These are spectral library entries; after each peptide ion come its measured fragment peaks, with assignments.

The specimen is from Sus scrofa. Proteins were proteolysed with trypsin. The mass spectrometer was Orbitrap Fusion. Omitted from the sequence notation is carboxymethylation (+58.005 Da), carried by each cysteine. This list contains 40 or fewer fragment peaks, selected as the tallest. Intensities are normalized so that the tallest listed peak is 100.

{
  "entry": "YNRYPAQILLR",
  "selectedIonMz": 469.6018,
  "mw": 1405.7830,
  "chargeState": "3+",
  "peakList": [[136.0755, 77, "immonium Y"], [173.4690, 18], [175.1187, 32, "y1"], [185.1645, 27], [199.1802, 10], [213.1593, 14], [237.1231, 19], [271.1774, 10, "y2-NH3"], [285.1447, 34], [288.2026, 34, "y2"], [301.6558, 11], [312.7130, 12], [333.6717, 24], [347.6688, 23, "b5^2"], [369.1902, 28], [383.1879, 15, "b6^2"], [391.7011, 15], [401.2869, 75, "y3"], [434.2144, 28, "b3"], [442.2768, 17], [456.8934, 13], [514.3708, 100, "y4"], [565.3450, 17, "y9^2"], [569.2802, 11, "a4"], [583.2834, 13], [597.2772, 47, "b4"], [602.3053, 10], [613.8528, 20, "y10-NH3^2"], [614.3519, 37], [622.3660, 43, "y10^2"], [625.4039, 33, "y5-NH3"], [642.4286, 67, "y5"], [713.4657, 20, "y6"], [727.4333, 75], [730.3616, 9], [737.3704, 16, "a6"], [765.3670, 48, "b6"], [840.5157, 16], [865.4376, 10], [893.4232, 34, "b7"]]
}
Confidence in the match: high